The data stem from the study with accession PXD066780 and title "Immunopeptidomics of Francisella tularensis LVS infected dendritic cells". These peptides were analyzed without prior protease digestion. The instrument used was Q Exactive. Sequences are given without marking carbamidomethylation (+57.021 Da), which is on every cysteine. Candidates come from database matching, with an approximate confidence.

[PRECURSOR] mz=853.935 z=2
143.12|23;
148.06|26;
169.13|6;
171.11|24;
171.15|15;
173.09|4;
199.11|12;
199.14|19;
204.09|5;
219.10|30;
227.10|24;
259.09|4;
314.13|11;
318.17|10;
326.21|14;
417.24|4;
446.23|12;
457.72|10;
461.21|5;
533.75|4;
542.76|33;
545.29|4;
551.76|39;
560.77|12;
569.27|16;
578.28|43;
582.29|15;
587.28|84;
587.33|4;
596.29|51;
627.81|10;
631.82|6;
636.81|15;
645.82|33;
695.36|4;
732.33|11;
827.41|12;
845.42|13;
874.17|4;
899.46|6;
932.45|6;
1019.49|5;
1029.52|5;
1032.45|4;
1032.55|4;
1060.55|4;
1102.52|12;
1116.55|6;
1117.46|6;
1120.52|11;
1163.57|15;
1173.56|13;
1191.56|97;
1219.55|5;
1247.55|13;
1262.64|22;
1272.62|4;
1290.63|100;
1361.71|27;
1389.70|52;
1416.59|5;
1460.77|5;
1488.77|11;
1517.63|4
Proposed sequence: EEGPRYLSSTAVVVAE (99%)
Formula: C74H119N19O27
Bond coverage: 12 of 15
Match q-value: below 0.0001
From protein: UDP-N-acetylglucosamine transporter (Slc35a3, Q8R1T4)
Protein positions: 32-47
Organism: Mus musculus
Order not shown by the fragments: G3-R5
Fragment assignments:
| m/z | ion |
|---|---|
| 1290.63 | b12 |
| 1191.56 | b11 |
| 587.28 | b11-H2O++ |
| 1389.70 | b13 |
| 596.29 | b11++ |
| 551.76 | b10-H2O++ |
| 645.82 | b12++ |
| 219.10 | y2 |
| 1361.71 | a13 |
| 148.06 | y1 |
| 171.11 | internal AV |
| 143.12 | internal AV-CO |
| 1262.64 | a12 |
| 199.14 | internal VV |
| 569.27 | b5 |
| 1163.57 | a11 |
| 636.81 | b12-H2O++ |
| 171.15 | internal VV-CO |
| 1173.56 | b11-H2O |
| 845.42 | b7 |
| 1102.52 | b10-H2O |
| 827.41 | b7-H2O |
| 560.77 | b10++ |
| 732.33 | b6 |
| 1120.52 | b10 |
| 1488.77 | b14 |
| 457.72 | b8-H2O++ |
| 318.17 | y3 |
| 932.45 | b8 |
| 1019.49 | b9 |
| 1460.77 | a14 |
| 695.36 | b13++ |
| 1272.62 | b12-H2O |
| 173.09 | internal TA |
| 259.09 | b2 |
| 417.24 | y4 |